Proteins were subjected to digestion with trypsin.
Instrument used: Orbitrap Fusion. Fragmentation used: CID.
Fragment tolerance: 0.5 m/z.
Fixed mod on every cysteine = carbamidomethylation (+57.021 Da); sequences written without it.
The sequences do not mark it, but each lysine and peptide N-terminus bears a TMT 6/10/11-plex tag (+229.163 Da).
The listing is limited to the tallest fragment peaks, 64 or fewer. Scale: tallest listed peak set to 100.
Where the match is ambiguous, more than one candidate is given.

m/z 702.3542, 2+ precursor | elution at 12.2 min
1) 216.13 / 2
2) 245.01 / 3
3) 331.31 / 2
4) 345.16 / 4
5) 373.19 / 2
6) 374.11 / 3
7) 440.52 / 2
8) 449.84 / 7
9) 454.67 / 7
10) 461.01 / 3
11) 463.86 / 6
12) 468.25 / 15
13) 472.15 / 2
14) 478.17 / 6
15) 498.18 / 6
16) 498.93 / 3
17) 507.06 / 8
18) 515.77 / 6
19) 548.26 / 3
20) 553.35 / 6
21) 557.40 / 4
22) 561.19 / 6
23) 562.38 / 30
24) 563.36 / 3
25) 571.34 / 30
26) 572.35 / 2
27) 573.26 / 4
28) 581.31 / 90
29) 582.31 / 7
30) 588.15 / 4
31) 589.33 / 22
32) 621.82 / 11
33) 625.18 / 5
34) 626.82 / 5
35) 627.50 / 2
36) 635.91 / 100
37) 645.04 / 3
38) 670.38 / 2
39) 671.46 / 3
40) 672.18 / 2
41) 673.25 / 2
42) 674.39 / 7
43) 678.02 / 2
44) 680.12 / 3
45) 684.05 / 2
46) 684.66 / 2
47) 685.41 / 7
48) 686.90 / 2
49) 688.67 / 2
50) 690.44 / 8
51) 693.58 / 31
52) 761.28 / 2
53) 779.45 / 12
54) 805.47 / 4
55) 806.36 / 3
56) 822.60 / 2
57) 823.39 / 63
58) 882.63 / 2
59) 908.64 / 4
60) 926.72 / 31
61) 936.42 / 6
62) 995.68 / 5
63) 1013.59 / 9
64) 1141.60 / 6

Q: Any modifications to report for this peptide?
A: None to report.

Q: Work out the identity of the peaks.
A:
* 478.17 = y4+
* 625.18 = y5+
* 823.39 = y7+
* 936.42 = y8+
* 331.31 = b1+
* 468.25 = b2+
* 581.31 = b3+
* 779.45 = b5+
* 1013.59 = b7+
* 1141.60 = b8+
* 571.34 = b8++
* 635.91 = b9++
* 245.01 = y2-H2O+
* 373.19 = y3-H2O+
* 374.11 = y3-NH3+
* 562.38 = b8-H2O++
* 553.35 = a3+
* 693.58 = precursor-H2O++
* 582.31 = b3+ isotope

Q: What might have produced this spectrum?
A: THLPTFSQED (0.99)

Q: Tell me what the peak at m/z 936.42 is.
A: The ion y8+ gives the peak at m/z 936.42; it corresponds to the last 8 residues (LPTFSQED), charge 1+.

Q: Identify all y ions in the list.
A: y4, y5, y7 and y8.

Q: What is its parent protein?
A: Ectonucleotide pyrophosphatase/phosphodiesterase family member 1 (ENPP1, P22413), residues 916 to 925.

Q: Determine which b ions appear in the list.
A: b1, b2, b3, b5, b7, b8 and b9.